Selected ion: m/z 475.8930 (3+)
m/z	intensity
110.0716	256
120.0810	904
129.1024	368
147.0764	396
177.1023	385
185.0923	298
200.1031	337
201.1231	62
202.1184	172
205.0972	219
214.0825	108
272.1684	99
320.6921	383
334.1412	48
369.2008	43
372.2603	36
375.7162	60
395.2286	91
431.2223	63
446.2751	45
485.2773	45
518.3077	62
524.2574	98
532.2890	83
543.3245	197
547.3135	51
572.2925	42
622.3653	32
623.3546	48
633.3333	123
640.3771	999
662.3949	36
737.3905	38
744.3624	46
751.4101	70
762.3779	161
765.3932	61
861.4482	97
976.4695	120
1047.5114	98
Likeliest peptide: SSGFADVETHFTK (0.99)
Molecular formula: C63H92N16O22
Calculated monoisotopic mass: 1424.6572 Da
Matched intensity: 44%
Bonds covered: 7 of 12
Protein match: Zinc finger protein 280B (Zfp280b, Q505F4)
Residues: 403-415
Organism: Mus musculus
Precursor neutral mass: 1424.657 Da
Matched peaks: imm(F) 120.0810, a2 147.0764, y1-H2O 129.1024, imm(H) 110.0716, y6 762.3779, y5 633.3333, y8 976.4695, b3-H2O 214.0825, y9(2+) 524.2574, y9 1047.5114, y7 861.4482, y3 395.2286, y4 532.2890, y7(2+) 431.2223, internal FAD 334.1412, y6-H2O 744.3624

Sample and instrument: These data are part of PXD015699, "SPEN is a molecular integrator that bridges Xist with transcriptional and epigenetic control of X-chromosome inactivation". The sample was taken from Mus musculus. Conditions of this sample: material: nuclear extract; extract: GFP-trap immunoprecipitate. The digestion used trypsin. MS/MS on Q Exactive HF-X, fragmentation by HCD.